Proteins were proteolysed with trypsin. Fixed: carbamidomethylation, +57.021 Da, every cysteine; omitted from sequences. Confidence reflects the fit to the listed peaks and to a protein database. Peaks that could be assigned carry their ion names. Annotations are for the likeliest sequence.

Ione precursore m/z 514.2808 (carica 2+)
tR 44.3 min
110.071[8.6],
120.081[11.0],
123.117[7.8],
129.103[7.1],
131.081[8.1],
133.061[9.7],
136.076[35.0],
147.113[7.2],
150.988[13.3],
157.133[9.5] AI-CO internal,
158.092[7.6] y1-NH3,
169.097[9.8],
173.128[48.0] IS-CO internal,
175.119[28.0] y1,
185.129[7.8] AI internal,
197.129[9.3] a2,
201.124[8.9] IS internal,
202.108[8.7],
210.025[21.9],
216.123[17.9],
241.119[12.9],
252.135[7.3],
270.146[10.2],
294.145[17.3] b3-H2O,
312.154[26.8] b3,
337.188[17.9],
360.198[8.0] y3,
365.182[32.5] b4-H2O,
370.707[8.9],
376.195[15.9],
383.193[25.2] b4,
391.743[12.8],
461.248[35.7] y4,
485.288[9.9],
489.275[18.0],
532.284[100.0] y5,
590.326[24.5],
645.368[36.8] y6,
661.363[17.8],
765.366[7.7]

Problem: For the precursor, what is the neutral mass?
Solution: With 1.00728 as the proton mass, (m/z − 1.00728) × 2 = 1026.547 Da.

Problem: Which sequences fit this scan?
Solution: [Gln->pyro-Glu]-QISAIATQGR
Posterior probability: 0.99

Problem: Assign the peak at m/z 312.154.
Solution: The peak at m/z 312.154 belongs to b3, i.e. the first 3 residues (QIS), charge 1+.

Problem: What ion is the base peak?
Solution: The peak at m/z 532.284 belongs to y5, i.e. the last 5 residues (ATQGR), charge 1+.

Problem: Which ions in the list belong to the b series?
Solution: b3 and b4.